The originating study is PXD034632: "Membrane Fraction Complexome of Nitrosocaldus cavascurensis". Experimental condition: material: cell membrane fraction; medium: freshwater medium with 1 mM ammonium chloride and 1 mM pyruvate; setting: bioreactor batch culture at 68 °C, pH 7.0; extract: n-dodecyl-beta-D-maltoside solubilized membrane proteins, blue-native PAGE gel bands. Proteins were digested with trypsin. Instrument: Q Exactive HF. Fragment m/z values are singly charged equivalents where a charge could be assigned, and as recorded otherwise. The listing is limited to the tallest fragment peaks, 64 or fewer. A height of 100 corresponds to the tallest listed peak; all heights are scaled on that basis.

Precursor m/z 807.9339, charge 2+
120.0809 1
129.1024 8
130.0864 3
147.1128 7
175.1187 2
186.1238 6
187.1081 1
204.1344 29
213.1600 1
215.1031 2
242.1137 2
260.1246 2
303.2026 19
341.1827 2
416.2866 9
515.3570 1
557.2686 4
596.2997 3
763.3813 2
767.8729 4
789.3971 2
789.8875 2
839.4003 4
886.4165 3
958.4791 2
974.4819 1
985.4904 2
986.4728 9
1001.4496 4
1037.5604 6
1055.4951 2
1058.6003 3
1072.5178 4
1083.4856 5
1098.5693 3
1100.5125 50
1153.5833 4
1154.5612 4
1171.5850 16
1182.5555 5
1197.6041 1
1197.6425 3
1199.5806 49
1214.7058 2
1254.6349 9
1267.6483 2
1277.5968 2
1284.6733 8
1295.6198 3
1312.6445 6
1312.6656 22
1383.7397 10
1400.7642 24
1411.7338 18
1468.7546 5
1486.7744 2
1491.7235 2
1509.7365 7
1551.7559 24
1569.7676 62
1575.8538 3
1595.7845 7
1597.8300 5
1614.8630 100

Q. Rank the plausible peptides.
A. VDGERPANFNVLVGK
Confidence: 0.99

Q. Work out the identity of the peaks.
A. 120.0809 [Imm-F] | 129.1024 [y(1)-18] | 130.0864 [y(1)-17] | 147.1128 [y(1)] | 186.1238 [y(2)-18] | 187.1081 [a(2)] | 204.1344 [y(2)] | 213.1600 [int. VL] | 215.1031 [b(2)] | 303.2026 [y(3)] | 416.2866 [y(4)] | 515.3570 [y(5)] | 557.2686 [b(5)] | 839.4003 [b(8)] | 958.4791 [a(9)] | 986.4728 [b(9)] | 1058.6003 [y(10)] | 1072.5178 [a(10)] | 1083.4856 [b(10)-17] | 1100.5125 [b(10)] | 1171.5850 [a(11)] | 1182.5555 [b(11)-17] | 1199.5806 [b(11)] | 1214.7058 [y(11)] | 1284.6733 [a(12)] | 1312.6656 [b(12)] | 1383.7397 [y(13)-17] | 1400.7642 [y(13)] | 1411.7338 [b(13)] | 1468.7546 [b(14)] | 1614.8630 [precursor]